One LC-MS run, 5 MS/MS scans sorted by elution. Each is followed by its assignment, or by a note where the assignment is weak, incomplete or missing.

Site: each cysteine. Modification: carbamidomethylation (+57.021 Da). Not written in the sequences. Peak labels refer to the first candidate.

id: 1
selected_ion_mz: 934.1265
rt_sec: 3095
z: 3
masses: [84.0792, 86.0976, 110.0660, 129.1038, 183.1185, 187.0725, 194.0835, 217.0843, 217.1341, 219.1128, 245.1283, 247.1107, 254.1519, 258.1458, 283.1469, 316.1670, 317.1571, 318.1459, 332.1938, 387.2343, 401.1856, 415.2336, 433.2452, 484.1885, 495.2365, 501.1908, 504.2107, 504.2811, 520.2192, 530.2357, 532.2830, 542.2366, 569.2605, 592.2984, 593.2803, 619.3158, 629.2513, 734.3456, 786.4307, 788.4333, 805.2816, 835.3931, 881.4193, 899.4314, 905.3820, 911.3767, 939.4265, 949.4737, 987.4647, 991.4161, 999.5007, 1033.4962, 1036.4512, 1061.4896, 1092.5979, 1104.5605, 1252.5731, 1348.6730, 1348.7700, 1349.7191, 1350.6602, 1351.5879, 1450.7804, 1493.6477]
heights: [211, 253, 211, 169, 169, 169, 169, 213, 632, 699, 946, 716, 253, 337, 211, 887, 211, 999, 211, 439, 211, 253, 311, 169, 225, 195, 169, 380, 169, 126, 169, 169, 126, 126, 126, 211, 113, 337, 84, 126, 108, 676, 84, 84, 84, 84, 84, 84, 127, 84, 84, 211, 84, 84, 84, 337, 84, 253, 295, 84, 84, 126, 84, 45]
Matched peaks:
b3: 318.15
int PF: 245.13
int PFA: 316.17
b2: 247.11
a2: 219.11
y8: 835.39
int PF-CO: 217.13
y5: 504.28
y2-NH3: 258.15
y7: 734.35
y11: 1104.56
y4: 433.25
y13: 1348.67
immonium L/I: 86.10
b3-CH4SO: 254.15
y4-H2O: 415.23
int SE: 217.08
immonium K-NH3: 84.08
y3: 332.19
y6: 619.32
y10: 1033.50
y1-H2O: 129.10
int DA: 187.07
b5: 532.28
b13: 1252.57
Rank 1: M[Oxidation]VAITTTSGTGSEVTPFAVVTDDATGQK
Confidence in the match: near certain
Competing matches: n/a
Calculated mass: 2799.3484 Da; Bond coverage: 13 of 27

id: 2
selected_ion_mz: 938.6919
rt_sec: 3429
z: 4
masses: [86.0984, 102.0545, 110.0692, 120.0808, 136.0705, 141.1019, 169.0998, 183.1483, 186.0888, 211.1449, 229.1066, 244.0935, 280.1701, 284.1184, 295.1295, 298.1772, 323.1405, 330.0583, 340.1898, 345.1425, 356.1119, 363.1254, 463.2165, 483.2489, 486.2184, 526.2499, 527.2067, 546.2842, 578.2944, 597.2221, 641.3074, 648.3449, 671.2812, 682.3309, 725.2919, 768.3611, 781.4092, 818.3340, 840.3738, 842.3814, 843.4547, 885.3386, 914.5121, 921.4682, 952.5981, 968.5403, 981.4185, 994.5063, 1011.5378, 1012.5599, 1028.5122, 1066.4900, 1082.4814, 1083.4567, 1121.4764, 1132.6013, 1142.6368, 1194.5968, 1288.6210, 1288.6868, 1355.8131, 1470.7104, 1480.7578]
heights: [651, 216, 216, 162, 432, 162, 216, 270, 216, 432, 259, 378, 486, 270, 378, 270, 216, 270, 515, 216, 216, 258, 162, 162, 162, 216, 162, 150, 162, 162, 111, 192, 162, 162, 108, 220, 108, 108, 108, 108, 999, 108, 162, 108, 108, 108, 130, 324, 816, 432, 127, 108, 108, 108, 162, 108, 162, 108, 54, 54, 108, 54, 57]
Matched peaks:
y7: 843.45
y9: 1011.54
immonium L/I: 86.10
int PLE: 340.19
int PVT-H2O: 280.17
int AGD: 244.09
y9-NH3: 994.51
b3: 284.12
int PVT: 298.18
immonium E: 102.05
immonium H: 110.07
int GAG: 186.09
int TNE: 345.14
b5: 526.25
immonium F: 120.08
y8: 914.51
b12-H2O: 1121.48
y4: 546.28
b11: 1082.48
Rank 1: ADPLEQGAGDQGLMFGYATNETDVLM[Oxidation]PAPVTYAHR
Confidence in the match: toss-up
Competing matches: ADPLEQGAGDQGLM[Oxidation]FGYATNETDVLMPAPVTYAHR (long shot)
Positional isomers that this scan does not fully resolve.

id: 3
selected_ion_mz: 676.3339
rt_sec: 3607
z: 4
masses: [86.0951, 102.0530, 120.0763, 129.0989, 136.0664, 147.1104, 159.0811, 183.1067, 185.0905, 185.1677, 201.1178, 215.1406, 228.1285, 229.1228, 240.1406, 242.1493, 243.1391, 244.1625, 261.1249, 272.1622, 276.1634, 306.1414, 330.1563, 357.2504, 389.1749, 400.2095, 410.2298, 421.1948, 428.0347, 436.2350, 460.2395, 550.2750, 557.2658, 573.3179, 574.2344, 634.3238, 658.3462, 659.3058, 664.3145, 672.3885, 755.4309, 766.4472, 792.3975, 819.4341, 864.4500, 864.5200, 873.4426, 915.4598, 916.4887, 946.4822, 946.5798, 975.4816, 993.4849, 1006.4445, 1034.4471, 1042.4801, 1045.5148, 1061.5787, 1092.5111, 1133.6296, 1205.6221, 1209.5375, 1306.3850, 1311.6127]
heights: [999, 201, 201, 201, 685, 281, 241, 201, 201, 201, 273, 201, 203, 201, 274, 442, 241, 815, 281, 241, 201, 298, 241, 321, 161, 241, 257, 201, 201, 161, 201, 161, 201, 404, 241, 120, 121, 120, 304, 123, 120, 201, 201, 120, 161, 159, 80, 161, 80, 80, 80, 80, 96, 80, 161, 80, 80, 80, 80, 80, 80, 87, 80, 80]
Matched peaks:
immonium L/I: 86.10
y2: 244.16
int AGL: 242.15
y5: 573.32
y3: 357.25
int YAA: 306.14
y1: 147.11
y7++: 410.23
b2: 159.08
b3: 272.16
b4: 400.21
y4-NH3++: 228.13
immonium E: 102.05
b8: 792.40
y8-CH4SO: 915.46
y6: 672.39
b6: 634.32
y7-CH4SO: 755.43
y7: 819.43
y10: 1209.54
b9-H2O: 873.44
Rank 1: SALQYAASVAGLM[Oxidation]ITTECM[Oxidation]VTDLPK
Confidence in the match: near certain
Competing matches: n/a
Calculated mass: 2701.3013 Da; Bond coverage: 12 of 24

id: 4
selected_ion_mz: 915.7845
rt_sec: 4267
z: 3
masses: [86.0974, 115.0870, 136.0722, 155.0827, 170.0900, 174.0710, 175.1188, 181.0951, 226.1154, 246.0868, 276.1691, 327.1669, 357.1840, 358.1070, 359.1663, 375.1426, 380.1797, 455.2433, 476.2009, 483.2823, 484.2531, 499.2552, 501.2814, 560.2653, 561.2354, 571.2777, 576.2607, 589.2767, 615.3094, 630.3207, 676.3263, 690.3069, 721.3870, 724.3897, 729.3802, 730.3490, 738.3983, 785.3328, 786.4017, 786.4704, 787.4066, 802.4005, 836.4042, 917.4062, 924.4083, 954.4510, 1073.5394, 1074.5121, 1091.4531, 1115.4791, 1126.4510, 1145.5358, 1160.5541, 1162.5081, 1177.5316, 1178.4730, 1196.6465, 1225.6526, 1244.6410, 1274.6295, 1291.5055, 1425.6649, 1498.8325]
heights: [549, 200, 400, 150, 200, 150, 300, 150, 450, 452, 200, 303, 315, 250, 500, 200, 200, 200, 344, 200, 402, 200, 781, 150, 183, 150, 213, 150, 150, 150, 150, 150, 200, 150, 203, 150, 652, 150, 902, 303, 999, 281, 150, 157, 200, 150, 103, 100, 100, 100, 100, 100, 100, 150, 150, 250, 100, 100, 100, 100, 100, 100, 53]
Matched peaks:
b8: 787.41
y7: 786.40
y4: 501.28
immonium L/I: 86.10
b3: 359.17
b2: 246.09
y4-NH3: 484.25
int DGAI: 357.18
int PQT: 327.17
y1: 175.12
y6: 729.38
y2: 276.17
y4-H2O: 483.28
b5-H2O: 499.26
b9-NH3: 917.41
int GP: 155.08
b6-NH3: 571.28
y5-NH3: 615.31
b12: 1177.53
y10: 1073.54
y12-H2O: 1225.65
Rank 1: NMITGAAQM[Oxidation]DGAILVVAATDGPMPQTR
Confidence in the match: likely
Competing matches: NMITGAAQMDGAILVVAATDGPM[Oxidation]PQTR (long shot)
Positional isomers that this scan does not fully resolve.

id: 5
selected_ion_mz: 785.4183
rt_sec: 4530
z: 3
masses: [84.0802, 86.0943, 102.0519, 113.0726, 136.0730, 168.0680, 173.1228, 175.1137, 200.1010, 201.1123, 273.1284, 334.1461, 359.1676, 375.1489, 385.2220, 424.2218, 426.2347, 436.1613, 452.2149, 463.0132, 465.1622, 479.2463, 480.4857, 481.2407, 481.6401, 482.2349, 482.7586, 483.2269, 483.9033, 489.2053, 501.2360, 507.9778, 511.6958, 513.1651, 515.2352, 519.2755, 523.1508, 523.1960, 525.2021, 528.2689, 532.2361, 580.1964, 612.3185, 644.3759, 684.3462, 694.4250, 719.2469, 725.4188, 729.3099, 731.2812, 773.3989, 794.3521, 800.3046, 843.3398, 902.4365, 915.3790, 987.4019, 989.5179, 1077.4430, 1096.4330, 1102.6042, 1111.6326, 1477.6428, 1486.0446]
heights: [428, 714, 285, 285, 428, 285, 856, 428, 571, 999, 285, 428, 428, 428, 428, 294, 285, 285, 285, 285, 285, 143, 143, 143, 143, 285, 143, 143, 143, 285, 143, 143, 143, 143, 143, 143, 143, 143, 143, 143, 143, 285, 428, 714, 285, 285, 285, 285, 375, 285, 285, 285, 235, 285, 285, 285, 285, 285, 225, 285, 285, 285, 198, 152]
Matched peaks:
immonium L/I: 86.09
y5: 644.38
b2: 200.10
y1: 175.11
y3-NH3: 385.22
b6: 612.32
immonium E: 102.05
b7: 725.42
y6: 773.40
y7: 902.44
y8: 989.52
y9: 1102.60
Rank 1: AQLLADLADLDLLSEEELLNR
Confidence in the match: very likely
Competing matches: n/a
Calculated mass: 2353.2377 Da; Bond coverage: 9 of 20

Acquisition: Phosphopeptide enrichment by HAMMOC (hydroxy acid-modified metal oxide chromatography) followed by LC-MS/MS; some runs analyse a precipitate fraction. Digestion enzyme: trypsin.